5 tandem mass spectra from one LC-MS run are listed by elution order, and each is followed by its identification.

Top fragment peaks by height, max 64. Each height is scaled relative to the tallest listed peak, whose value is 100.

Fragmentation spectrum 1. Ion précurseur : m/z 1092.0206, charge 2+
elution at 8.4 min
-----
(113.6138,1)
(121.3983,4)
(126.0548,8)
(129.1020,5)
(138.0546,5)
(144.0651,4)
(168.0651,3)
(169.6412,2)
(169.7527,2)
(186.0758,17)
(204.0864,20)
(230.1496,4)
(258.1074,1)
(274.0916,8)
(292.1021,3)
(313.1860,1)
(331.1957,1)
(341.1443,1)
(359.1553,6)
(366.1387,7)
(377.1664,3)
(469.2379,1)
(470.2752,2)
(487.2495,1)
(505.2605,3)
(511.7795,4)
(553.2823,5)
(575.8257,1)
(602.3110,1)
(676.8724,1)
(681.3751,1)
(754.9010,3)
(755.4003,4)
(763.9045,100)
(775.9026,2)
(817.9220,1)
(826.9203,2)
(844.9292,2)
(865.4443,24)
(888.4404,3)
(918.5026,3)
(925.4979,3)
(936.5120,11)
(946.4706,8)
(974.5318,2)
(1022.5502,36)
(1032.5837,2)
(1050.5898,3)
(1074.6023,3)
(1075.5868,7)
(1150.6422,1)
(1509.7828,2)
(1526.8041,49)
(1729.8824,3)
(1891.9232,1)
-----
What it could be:
- SSTTKPPFKPHGSR + O-linked sugar of composition HexNAc1Hex1NeuAc1 (+656.228 Da) (site open) - probable, 90%
Peak labels:
-----
(113.6138,1) "none"
(121.3983,4) "none"
(126.0548,8) "none"
(129.1020,5) "none"
(138.0546,5) "HexNAc fragment oxonium"
(144.0651,4) "HexNAc fragment oxonium"
(168.0651,3) "HexNAc-2H2O oxonium"
(169.6412,2) "none"
(169.7527,2) "none"
(186.0758,17) "HexNAc-H2O oxonium"
(204.0864,20) "HexNAc oxonium"
(230.1496,4) "TK internal"
(258.1074,1) "b3-H2O"
(274.0916,8) "NeuAc-H2O oxonium"
(292.1021,3) "NeuAc oxonium"
(313.1860,1) "TTK-H2O internal"
(331.1957,1) "TTK internal"
(341.1443,1) "none"
(359.1553,6) "b4-H2O"
(366.1387,7) "HexHexNAc oxonium"
(377.1664,3) "b4"
(469.2379,1) "none"
(470.2752,2) "KPPF internal"
(487.2495,1) "b5-H2O"
(505.2605,3) "b5"
(511.7795,4) "y9^2+"
(553.2823,5) "y5"
(575.8257,1) "y10^2+"
(602.3110,1) "b6"
(676.8724,1) "y12^2+"
(681.3751,1) "y6"
(754.9010,3) "none"
(755.4003,4) "none"
(763.9045,100) "Y0^2+"
(775.9026,2) "none"
(817.9220,1) "none"
(826.9203,2) "none"
(844.9292,2) "none"
(865.4443,24) "Y1^2+"
(888.4404,3) "none"
(918.5026,3) "none"
(925.4979,3) "y8"
(936.5120,11) "none"
(946.4706,8) "none"
(974.5318,2) "b9"
(1022.5502,36) "y9"
(1032.5837,2) "none"
(1050.5898,3) "none"
(1074.6023,3) "none"
(1075.5868,7) "none"
(1150.6422,1) "y10"
(1509.7828,2) "none"
(1526.8041,49) "Y0"
(1729.8824,3) "Y1"
(1891.9232,1) "none"
-----

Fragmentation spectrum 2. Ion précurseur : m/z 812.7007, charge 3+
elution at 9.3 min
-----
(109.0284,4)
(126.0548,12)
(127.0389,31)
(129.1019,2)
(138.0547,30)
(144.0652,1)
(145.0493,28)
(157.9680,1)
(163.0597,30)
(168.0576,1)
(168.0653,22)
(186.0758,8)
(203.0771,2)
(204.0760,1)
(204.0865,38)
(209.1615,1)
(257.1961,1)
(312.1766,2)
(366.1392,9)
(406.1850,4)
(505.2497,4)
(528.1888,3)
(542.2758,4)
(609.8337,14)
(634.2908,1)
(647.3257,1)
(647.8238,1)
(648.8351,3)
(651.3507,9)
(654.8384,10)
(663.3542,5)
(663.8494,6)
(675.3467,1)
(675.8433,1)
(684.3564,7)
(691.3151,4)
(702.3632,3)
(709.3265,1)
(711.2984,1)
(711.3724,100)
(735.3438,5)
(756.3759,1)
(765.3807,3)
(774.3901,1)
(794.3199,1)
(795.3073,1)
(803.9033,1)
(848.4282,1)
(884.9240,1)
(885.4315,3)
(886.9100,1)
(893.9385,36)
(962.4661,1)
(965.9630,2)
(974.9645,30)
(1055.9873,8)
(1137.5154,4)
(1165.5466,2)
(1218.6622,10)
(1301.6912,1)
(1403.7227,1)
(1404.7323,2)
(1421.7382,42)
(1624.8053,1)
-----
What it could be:
- KKN(+1216.42)ITLDC(+57.02)AR isolated at M+1 - probable, 90%
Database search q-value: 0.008 | Order not fixed by the main ion series: L6-D7, C8-R10
Peak labels:
-----
(109.0284,4) "none"
(126.0548,12) "none"
(127.0389,31) "none"
(129.1019,2) "b2^2+"
(138.0547,30) "HexNAc fragment oxonium"
(144.0652,1) "HexNAc fragment oxonium"
(145.0493,28) "none"
(157.9680,1) "none"
(163.0597,30) "none"
(168.0576,1) "none"
(168.0653,22) "HexNAc-2H2O oxonium"
(186.0758,8) "HexNAc-H2O oxonium"
(203.0771,2) "none"
(204.0760,1) "none"
(204.0865,38) "HexNAc oxonium"
(209.1615,1) "none"
(257.1961,1) "b2"
(312.1766,2) "none"
(366.1392,9) "HexHexNAc oxonium"
(406.1850,4) "y3"
(505.2497,4) "none"
(528.1888,3) "Hex2HexNAc oxonium"
(542.2758,4) "Y2^3+"
(609.8337,14) "Y0^2+"
(634.2908,1) "y5"
(647.3257,1) "none"
(647.8238,1) "none"
(648.8351,3) "none"
(651.3507,9) "none"
(654.8384,10) "none"
(663.3542,5) "none"
(663.8494,6) "none"
(675.3467,1) "none"
(675.8433,1) "none"
(684.3564,7) "none"
(691.3151,4) "none"
(702.3632,3) "none"
(709.3265,1) "none"
(711.2984,1) "none"
(711.3724,100) "Y1^2+"
(735.3438,5) "y6"
(756.3759,1) "none"
(765.3807,3) "none"
(774.3901,1) "none"
(794.3199,1) "none"
(795.3073,1) "none"
(803.9033,1) "none"
(848.4282,1) "y7"
(884.9240,1) "none"
(885.4315,3) "none"
(886.9100,1) "none"
(893.9385,36) "Y3^2+"
(962.4661,1) "y8"
(965.9630,2) "none"
(974.9645,30) "Y4^2+"
(1055.9873,8) "Y5^2+"
(1137.5154,4) "none"
(1165.5466,2) "none"
(1218.6622,10) "Y0"
(1301.6912,1) "none"
(1403.7227,1) "none"
(1404.7323,2) "none"
(1421.7382,42) "Y1"
(1624.8053,1) "Y2"
-----

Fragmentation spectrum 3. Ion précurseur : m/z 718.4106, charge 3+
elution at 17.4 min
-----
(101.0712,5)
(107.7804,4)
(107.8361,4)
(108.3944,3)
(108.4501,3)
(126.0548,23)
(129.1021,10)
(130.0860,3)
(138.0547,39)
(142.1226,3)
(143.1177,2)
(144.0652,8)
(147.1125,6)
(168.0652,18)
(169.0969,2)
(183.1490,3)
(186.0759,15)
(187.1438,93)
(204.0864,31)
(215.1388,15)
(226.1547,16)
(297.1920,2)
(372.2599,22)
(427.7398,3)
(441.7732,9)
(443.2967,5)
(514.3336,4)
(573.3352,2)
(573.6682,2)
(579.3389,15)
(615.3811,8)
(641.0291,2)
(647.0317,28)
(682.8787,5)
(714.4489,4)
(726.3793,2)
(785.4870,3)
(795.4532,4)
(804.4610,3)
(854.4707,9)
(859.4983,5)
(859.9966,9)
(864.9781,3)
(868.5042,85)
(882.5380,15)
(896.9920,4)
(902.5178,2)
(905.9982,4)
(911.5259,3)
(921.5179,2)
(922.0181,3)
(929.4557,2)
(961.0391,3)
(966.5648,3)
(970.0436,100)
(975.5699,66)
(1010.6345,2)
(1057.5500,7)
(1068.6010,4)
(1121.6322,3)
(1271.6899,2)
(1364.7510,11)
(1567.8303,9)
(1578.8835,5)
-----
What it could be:
- TIPITREEKPAVTAAPKK, carrying O-linked sugar of composition HexNAc1 (+203.079 Da) at an undetermined site - probable, 90%
Peak labels:
-----
(101.0712,5) "none"
(107.7804,4) "none"
(107.8361,4) "none"
(108.3944,3) "none"
(108.4501,3) "none"
(126.0548,23) "none"
(129.1021,10) "y1-H2O"
(130.0860,3) "y1-NH3"
(138.0547,39) "HexNAc fragment oxonium"
(142.1226,3) "none"
(143.1177,2) "none"
(144.0652,8) "HexNAc fragment oxonium"
(147.1125,6) "y1"
(168.0652,18) "HexNAc-2H2O oxonium"
(169.0969,2) "PA internal"
(183.1490,3) "none"
(186.0759,15) "HexNAc-H2O oxonium"
(187.1438,93) "a2"
(204.0864,31) "HexNAc oxonium"
(215.1388,15) "b2"
(226.1547,16) "KP internal"
(297.1920,2) "KPA internal"
(372.2599,22) "y3"
(427.7398,3) "none"
(441.7732,9) "y9^2+"
(443.2967,5) "y4"
(514.3336,4) "y5"
(573.3352,2) "none"
(573.6682,2) "none"
(579.3389,15) "y16^3+"
(615.3811,8) "y6"
(641.0291,2) "none"
(647.0317,28) "none"
(682.8787,5) "none"
(714.4489,4) "y7"
(726.3793,2) "PITREE internal"
(785.4870,3) "y8"
(795.4532,4) "none"
(804.4610,3) "none"
(854.4707,9) "none"
(859.4983,5) "y16-H2O^2+"
(859.9966,9) "y16-NH3^2+"
(864.9781,3) "none"
(868.5042,85) "y16^2+"
(882.5380,15) "y9"
(896.9920,4) "none"
(902.5178,2) "b17^2+"
(905.9982,4) "none"
(911.5259,3) "none"
(921.5179,2) "none"
(922.0181,3) "none"
(929.4557,2) "none"
(961.0391,3) "none"
(966.5648,3) "none"
(970.0436,100) "none"
(975.5699,66) "Y0^2+"
(1010.6345,2) "y10"
(1057.5500,7) "none"
(1068.6010,4) "b9"
(1121.6322,3) "none"
(1271.6899,2) "none"
(1364.7510,11) "none"
(1567.8303,9) "none"
(1578.8835,5) "b15"
-----

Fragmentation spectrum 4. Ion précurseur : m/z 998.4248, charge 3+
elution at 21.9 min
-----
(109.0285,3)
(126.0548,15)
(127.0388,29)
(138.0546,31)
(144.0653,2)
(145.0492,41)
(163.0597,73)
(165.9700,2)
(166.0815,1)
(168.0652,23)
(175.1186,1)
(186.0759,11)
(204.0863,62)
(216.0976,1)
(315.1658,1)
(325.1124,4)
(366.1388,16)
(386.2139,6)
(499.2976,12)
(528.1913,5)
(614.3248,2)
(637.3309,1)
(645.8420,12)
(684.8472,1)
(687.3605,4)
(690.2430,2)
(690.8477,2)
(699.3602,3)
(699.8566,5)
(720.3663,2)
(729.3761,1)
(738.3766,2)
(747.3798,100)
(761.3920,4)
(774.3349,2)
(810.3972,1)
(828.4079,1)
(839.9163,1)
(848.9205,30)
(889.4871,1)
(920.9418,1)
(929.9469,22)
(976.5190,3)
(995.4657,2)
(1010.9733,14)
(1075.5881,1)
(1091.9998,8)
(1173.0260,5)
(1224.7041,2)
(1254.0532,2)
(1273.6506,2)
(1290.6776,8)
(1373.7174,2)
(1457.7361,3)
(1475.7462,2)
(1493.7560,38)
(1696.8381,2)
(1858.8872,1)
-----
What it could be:
- TN(+1702.58)VSKFDLPNR - probable, 90%
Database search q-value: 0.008 | Order not fixed by the main ion series: T1-N2, P9-N10
Peak labels:
-----
(109.0285,3) "none"
(126.0548,15) "none"
(127.0388,29) "none"
(138.0546,31) "HexNAc fragment oxonium"
(144.0653,2) "HexNAc fragment oxonium"
(145.0492,41) "none"
(163.0597,73) "none"
(165.9700,2) "none"
(166.0815,1) "none"
(168.0652,23) "HexNAc-2H2O oxonium"
(175.1186,1) "y1"
(186.0759,11) "HexNAc-H2O oxonium"
(204.0863,62) "HexNAc oxonium"
(216.0976,1) "b2"
(315.1658,1) "b3"
(325.1124,4) "none"
(366.1388,16) "HexHexNAc oxonium"
(386.2139,6) "y3"
(499.2976,12) "y4"
(528.1913,5) "Hex2HexNAc oxonium"
(614.3248,2) "y5"
(637.3309,1) "none"
(645.8420,12) "Y0^2+"
(684.8472,1) "none"
(687.3605,4) "none"
(690.2430,2) "none"
(690.8477,2) "none"
(699.3602,3) "none"
(699.8566,5) "none"
(720.3663,2) "none"
(729.3761,1) "none"
(738.3766,2) "none"
(747.3798,100) "Y1^2+"
(761.3920,4) "y6"
(774.3349,2) "none"
(810.3972,1) "none"
(828.4079,1) "none"
(839.9163,1) "none"
(848.9205,30) "Y2^2+"
(889.4871,1) "y7"
(920.9418,1) "none"
(929.9469,22) "Y3^2+"
(976.5190,3) "y8"
(995.4657,2) "none"
(1010.9733,14) "Y4^2+"
(1075.5881,1) "y9"
(1091.9998,8) "Y5^2+"
(1173.0260,5) "none"
(1224.7041,2) "none"
(1254.0532,2) "none"
(1273.6506,2) "none"
(1290.6776,8) "Y0"
(1373.7174,2) "none"
(1457.7361,3) "none"
(1475.7462,2) "none"
(1493.7560,38) "Y1"
(1696.8381,2) "Y2"
(1858.8872,1) "Y3"
-----

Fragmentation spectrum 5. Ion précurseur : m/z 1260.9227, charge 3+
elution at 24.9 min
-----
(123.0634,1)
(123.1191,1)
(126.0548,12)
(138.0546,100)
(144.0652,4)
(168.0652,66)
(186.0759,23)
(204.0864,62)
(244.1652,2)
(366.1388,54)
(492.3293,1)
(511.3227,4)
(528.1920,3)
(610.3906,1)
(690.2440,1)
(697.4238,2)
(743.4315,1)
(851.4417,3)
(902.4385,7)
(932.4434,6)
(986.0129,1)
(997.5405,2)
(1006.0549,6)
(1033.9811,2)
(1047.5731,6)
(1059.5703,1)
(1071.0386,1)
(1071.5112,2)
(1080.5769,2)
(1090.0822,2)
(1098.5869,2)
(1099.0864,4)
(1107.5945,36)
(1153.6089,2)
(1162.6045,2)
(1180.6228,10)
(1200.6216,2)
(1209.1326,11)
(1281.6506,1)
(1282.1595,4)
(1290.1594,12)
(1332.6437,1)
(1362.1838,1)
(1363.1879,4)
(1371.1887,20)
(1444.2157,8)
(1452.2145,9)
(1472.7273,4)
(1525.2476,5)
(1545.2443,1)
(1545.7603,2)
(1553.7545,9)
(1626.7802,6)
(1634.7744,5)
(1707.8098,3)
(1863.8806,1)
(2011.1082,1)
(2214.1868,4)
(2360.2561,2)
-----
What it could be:
- KLHINHNN(+1768.64)LTESVGPLPK isolated at M+1 - probable, 90%
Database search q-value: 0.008 | Order not fixed by the main ion series: K1-I4, N5-H6, N7-E11, G14-L16, P17-K18
Peak labels:
-----
(123.0634,1) "none"
(123.1191,1) "none"
(126.0548,12) "none"
(138.0546,100) "HexNAc fragment oxonium"
(144.0652,4) "HexNAc fragment oxonium"
(168.0652,66) "HexNAc-2H2O oxonium"
(186.0759,23) "HexNAc-H2O oxonium"
(204.0864,62) "HexNAc oxonium"
(244.1652,2) "y2"
(366.1388,54) "HexHexNAc oxonium"
(492.3293,1) "b4"
(511.3227,4) "y5"
(528.1920,3) "Hex2HexNAc oxonium"
(610.3906,1) "y6"
(690.2440,1) "none"
(697.4238,2) "y7"
(743.4315,1) "b6"
(851.4417,3) "none"
(902.4385,7) "none"
(932.4434,6) "none"
(986.0129,1) "none"
(997.5405,2) "none"
(1006.0549,6) "Y0^2+"
(1033.9811,2) "none"
(1047.5731,6) "none"
(1059.5703,1) "none"
(1071.0386,1) "none"
(1071.5112,2) "none"
(1080.5769,2) "none"
(1090.0822,2) "none"
(1098.5869,2) "none"
(1099.0864,4) "none"
(1107.5945,36) "Y1^2+"
(1153.6089,2) "none"
(1162.6045,2) "none"
(1180.6228,10) "Y1+Fuc^2+"
(1200.6216,2) "none"
(1209.1326,11) "Y2^2+"
(1281.6506,1) "none"
(1282.1595,4) "Y2+Fuc^2+"
(1290.1594,12) "Y3^2+"
(1332.6437,1) "none"
(1362.1838,1) "none"
(1363.1879,4) "none"
(1371.1887,20) "Y4^2+"
(1444.2157,8) "none"
(1452.2145,9) "Y5^2+"
(1472.7273,4) "none"
(1525.2476,5) "none"
(1545.2443,1) "none"
(1545.7603,2) "none"
(1553.7545,9) "none"
(1626.7802,6) "none"
(1634.7744,5) "none"
(1707.8098,3) "none"
(1863.8806,1) "none"
(2011.1082,1) "Y0"
(2214.1868,4) "Y1"
(2360.2561,2) "Y1+Fuc"
-----

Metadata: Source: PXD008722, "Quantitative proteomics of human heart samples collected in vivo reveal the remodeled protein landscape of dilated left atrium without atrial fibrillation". The sample was prepared from Homo sapiens. Sample conditions: material: right atrium biopsy; clinical group: mitral valve regurgitation; fraction: 8. For digestion, trypsin was used. Measured on Q Exactive (HCD).